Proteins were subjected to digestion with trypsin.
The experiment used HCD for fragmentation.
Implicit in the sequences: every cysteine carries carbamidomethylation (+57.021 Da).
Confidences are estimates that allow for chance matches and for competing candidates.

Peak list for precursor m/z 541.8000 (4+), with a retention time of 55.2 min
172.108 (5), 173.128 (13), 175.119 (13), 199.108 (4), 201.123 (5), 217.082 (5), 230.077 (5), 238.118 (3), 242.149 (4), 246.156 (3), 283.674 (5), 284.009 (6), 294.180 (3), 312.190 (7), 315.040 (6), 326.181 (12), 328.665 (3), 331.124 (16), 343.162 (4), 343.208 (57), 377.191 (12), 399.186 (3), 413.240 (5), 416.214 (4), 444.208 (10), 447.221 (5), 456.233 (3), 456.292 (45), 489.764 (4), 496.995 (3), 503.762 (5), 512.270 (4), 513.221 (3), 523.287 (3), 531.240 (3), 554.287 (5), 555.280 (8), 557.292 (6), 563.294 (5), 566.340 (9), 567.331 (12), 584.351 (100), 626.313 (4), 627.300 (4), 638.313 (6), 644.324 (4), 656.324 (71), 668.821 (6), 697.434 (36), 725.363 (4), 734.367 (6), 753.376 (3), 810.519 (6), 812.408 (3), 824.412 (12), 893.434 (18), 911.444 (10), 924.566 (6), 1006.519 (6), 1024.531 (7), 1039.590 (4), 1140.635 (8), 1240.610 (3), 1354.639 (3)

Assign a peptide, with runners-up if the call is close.
TPLTQDPASITDNLLQLPAR (0.90)

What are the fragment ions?
y1 = 175.12, y2 = 246.16, y3 = 343.21, y3++ = 172.11, y4 = 456.29, y5 = 584.35, y6 = 697.43, y7 = 810.52, y8 = 924.57, y9 = 1039.59, y10 = 1140.64, b2 = 199.11, b3 = 312.19, b4 = 413.24, b6 = 656.32, b7 = 753.38, b8 = 824.41, b9 = 911.44, b10 = 1024.53, b12 = 1240.61, b13 = 1354.64, y3-NH3 = 326.18, b3-H2O = 294.18, b5-H2O = 523.29, b6-H2O = 638.31, b9-H2O = 893.43, b10-H2O = 1006.52, SI-CO internal = 173.13, SI internal = 201.12, TD internal = 217.08, DN internal = 230.08, LQ internal = 242.15, TDN internal = 331.12, DNL internal = 343.16, ITDN internal = 444.21, PLTQD internal = 555.28

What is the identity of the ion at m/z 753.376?
m/z 753.376 is assigned as b7, that is, the first 7 residues (TPLTQDP), charge 1+.

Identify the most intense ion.
The peak at m/z 584.351 is y5: the last 5 residues (QLPAR), charge 1+.

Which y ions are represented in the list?
y1, y2, y3, y4, y5, y6, y7, y8, y9 and y10.